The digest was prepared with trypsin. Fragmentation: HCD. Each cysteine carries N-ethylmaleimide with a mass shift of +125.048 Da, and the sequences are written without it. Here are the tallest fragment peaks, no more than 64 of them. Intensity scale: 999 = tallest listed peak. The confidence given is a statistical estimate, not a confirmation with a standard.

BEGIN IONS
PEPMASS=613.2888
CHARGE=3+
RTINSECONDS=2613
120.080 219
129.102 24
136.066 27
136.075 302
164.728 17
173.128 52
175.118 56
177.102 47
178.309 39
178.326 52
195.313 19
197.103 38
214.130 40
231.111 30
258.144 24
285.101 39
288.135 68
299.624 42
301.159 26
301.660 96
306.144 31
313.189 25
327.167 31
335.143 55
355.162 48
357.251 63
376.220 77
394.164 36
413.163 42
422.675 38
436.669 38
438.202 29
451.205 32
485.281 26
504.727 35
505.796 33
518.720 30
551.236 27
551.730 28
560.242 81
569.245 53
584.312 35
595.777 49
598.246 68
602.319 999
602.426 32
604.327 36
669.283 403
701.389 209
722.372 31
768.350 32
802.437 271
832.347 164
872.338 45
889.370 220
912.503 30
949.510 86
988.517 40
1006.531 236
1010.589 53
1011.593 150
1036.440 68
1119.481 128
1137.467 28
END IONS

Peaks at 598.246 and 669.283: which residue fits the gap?
The gap amounts to 71.037; the matching residue is alanine (A) at residue mass 71.037.

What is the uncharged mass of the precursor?
The calculation (m/z − 1.00728) × 3 returns 1836.845 Da.

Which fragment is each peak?
376.220 = y4; 602.319 = y6 +PE; 301.660 = y6^2+; 701.389 = y7 +V; 802.437 = y8 +T; 949.510 = y9 +F; 1006.531 = y10 +G; 285.101 = b2 +M(ox)H; 413.163 = b3 +Q; 598.246 = b5 +AN; 299.624 = b5^2+; 669.283 = b6 +A; 335.143 = b6^2+; 832.347 = b7 +Y; 889.370 = b8 +G; 1036.440 = b9 +F; 518.720 = b9^2+; 1137.467 = b10 +T; 569.245 = b10^2+; 129.102 = y1-18; 584.312 = y6-18; 988.517 = y10-18; 768.350 = b7-64; 872.338 = b8-17; 436.669 = b8-17^2+; 1119.481 = b10-18; 560.242 = b10-18^2+; 288.135 = int. GFT-18; 306.144 = int. GFT; 355.162 = int. PEGA; 451.205 = int. HQAN; 120.080 = F immonium; 136.075 = Y immonium

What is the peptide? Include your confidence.
M(ox)HQANAYGFTVPEGATK
Certainty: very high

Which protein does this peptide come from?
FGENESH: predicted gene_7.351 protein (FGENESH: predicted gene_7.351, A0A0K3CHY0, Rhodotorula toruloides), residues 59 to 75 (not unique: other genes encoding it, 1).